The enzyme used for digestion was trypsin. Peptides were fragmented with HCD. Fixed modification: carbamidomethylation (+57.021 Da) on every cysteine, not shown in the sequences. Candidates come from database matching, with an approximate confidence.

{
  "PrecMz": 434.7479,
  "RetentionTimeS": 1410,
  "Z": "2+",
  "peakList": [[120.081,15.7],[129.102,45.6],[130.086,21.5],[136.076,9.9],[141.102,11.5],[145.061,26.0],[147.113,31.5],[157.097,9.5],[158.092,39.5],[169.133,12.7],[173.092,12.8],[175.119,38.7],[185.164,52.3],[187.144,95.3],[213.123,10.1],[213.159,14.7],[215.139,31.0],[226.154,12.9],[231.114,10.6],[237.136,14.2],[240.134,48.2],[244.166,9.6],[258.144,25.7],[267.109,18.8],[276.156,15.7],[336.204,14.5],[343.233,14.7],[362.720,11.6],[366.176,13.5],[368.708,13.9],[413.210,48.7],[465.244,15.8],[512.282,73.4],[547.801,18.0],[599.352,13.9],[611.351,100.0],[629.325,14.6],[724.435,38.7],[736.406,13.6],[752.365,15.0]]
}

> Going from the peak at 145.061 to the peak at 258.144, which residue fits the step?
Taking the difference yields 113.083, in agreement with leucine or isoleucine (L/I), residue mass 113.084.

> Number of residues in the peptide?
Length: 7 residues.

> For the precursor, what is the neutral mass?
Neutral mass = 2 × (m/z − 1.00728) = 867.481 Da.

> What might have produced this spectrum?
[+43.0058]-TLVVHEK
Confidence in the match: fairly confident, 85%

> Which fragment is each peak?
147.113 is y(1), 276.156 is y(2), 413.210 is y(3), 512.282 is y(4), 611.351 is y(5), 724.435 is y(6), 362.720 is y(6)++, 145.061 is b(1), 258.144 is b(2), 129.102 is y(1)-H2O, 130.086 is y(1)-NH3, 240.134 is b(2)-H2O, 185.164 is int. LV-CO, 213.159 is int. LV, 237.136 is int. VH, 267.109 is int. HE, 336.204 is int. VVH, 366.176 is int. VHE, 465.244 is int. VVHE

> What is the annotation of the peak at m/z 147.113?
What appears at m/z 147.113 is y(1), namely the last residue (K), charge 1+.